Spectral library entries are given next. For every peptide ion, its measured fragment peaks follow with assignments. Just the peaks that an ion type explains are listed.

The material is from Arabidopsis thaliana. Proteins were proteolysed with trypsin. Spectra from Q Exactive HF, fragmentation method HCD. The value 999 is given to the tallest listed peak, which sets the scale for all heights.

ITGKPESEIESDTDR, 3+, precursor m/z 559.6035
102.056 ... 311 = immonium E
175.118 ... 445 = y1
187.144 ... 462 = a2
215.139 ... 370 = b2
391.193 ... 531 = y3
443.176 ... 109 = int. PESE
506.218 ... 222 = y4
593.253 ... 986 = y5
639.275 ... 86 = y11(2+)
639.781 ... 106 = y11(2+) M+1
704.284 ... 115 = y6-18
722.293 ... 999 = y6
731.834 ... 261 = y13(2+)
782.358 ... 239 = y14(2+)
835.378 ... 322 = y7
842.426 ... 600 = b8
1277.537 ... 282 = y11
Posterior probability: 99%

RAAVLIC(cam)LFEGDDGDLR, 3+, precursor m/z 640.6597
102.056 ... 65 = immonium E
120.081 ... 999 = immonium F
133.043 ... 210 = immonium C(cam)
175.119 ... 68 = y1
185.166 ... 235 = int. VL-28
191.118 ... 57 = b4-17(2+)
213.160 ... 50 = int. VL
249.124 ... 65 = int. FE-28
277.119 ... 140 = int. FE
288.204 ... 344 = y2
392.729 ... 45 = b7(2+)
460.250 ... 135 = y4
511.335 ... 224 = b5
575.275 ... 78 = y5
596.426 ... 51 = a6
624.420 ... 355 = b6
690.306 ... 47 = y6
747.323 ... 477 = y7
784.445 ... 268 = b7
869.534 ... 133 = a8
876.369 ... 271 = y8
897.540 ... 244 = b8
1023.437 ... 225 = y9
Posterior probability: 99%

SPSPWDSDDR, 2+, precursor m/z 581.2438
157.097 ... 681 = a2
159.091 ... 761 = immonium W
175.119 ... 607 = y1
185.092 ... 999 = b2
272.124 ... 490 = b3
284.140 ... 110 = int. PW
290.146 ... 586 = y2
445.686 ... 522 = y7(2+)
489.204 ... 106 = y8(2+)
492.203 ... 175 = y4
607.233 ... 220 = y5
793.310 ... 373 = y6
890.363 ... 868 = y7
977.386 ... 173 = y8
Posterior probability: 99%